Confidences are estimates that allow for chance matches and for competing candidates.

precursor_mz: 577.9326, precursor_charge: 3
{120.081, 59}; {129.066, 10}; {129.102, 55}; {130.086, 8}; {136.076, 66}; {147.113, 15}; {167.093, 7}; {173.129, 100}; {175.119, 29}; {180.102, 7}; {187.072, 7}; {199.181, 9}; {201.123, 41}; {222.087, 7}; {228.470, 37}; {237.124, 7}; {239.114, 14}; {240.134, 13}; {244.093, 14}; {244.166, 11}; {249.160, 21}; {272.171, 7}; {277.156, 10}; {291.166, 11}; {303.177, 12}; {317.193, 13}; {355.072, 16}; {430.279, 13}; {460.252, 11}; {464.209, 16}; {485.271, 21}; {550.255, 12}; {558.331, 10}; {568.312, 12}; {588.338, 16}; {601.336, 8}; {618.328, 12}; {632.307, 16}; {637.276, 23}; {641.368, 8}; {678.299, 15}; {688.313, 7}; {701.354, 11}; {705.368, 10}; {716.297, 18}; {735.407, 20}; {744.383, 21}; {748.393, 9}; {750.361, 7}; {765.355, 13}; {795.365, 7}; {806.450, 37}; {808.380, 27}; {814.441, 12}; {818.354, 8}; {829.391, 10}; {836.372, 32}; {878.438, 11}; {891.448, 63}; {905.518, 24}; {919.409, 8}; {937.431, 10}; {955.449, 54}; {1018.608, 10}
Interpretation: KGADIM(+15.99)YTGTVDCWR
How sure: 0.99
Monoisotopic mass: 1730.7756 Da
Precursor error: +0.2 ppm
Explained intensity: 27%
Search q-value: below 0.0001
Observed mass: 1730.776 Da
What each peak is: 175.119 -> y1 | 464.209 -> y3 | 678.299 -> y5 | 836.372 -> y7 | 937.431 -> y8 | 485.271 -> b5 | 632.307 -> b6 | 795.365 -> b7 | 818.354 -> y7-18 | 919.409 -> y8-18 | 240.134 -> b3-17 | 120.081 -> b3-18(2+) | 568.312 -> b6-64 | 244.093 -> internal GAD | 136.076 -> imm Y
Further peaks fit a co-eluting peptide: TVFCM(+15.99)QLAAR, charge 2, m/z 578.29; its peaks: 201.123 -> b2 | 317.193 -> y3 | 430.279 -> y4 | 705.368 -> y6 | 808.380 -> y7 | 955.449 -> y8

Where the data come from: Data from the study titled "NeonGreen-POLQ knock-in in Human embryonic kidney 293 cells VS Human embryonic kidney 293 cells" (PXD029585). Material from Homo sapiens was analysed. Conditions of this sample: strain: HEK-293T; material: nuclear extract; extract: mNeonGreen-Trap immunoprecipitation. Proteolysis: trypsin. Acquisition: HCD on Orbitrap Exploris 480.